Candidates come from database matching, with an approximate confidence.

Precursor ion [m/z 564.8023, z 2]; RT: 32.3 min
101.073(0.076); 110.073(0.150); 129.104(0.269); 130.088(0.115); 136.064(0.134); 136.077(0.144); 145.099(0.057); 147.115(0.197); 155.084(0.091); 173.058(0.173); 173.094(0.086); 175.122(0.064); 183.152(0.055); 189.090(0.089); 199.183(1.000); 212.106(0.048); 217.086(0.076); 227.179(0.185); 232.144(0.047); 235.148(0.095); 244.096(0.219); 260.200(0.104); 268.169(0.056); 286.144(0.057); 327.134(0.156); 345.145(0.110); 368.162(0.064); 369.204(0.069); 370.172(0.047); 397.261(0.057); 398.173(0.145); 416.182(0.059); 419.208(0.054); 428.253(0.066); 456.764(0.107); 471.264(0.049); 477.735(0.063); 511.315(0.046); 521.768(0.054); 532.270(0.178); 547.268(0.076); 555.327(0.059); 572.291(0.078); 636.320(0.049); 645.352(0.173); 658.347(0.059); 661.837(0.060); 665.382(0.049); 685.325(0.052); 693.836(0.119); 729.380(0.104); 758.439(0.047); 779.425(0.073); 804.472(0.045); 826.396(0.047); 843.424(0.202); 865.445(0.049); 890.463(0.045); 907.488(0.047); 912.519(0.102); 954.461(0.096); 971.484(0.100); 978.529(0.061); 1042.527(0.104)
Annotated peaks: 175.122 y1, 232.144 y2, 369.204 y3, 532.270 y4, 645.352 y5, 758.439 y6, 428.253 y7(2+), 912.519 y8, 456.764 y8(2+), 217.086 b2, 189.090 a2, 268.169 internal GPI, 110.073 immonium H, 136.077 immonium Y
Proposed peptide: SEGPILYHGR
Estimated confidence: 99%
Monoisotopic mass: 1127.5724 Da
Matched intensity: 20%
Backbone bonds with an ion: 8 of 9
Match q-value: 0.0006
Source protein: Phosphate ABC transporter (ATP-binding protein) (pstB, A0A1D2KWM7)
Precursor neutral mass: 1127.590 Da
Residues the ladder does not order: S1-E2

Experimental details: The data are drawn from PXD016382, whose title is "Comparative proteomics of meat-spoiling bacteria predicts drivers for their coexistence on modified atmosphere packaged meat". The sample: material: bacterial cells; medium: meat simulation medium; time: exponential growth phase. Proteins were proteolysed with trypsin. Instrument = Q Exactive HF-X; fragmentation = HCD.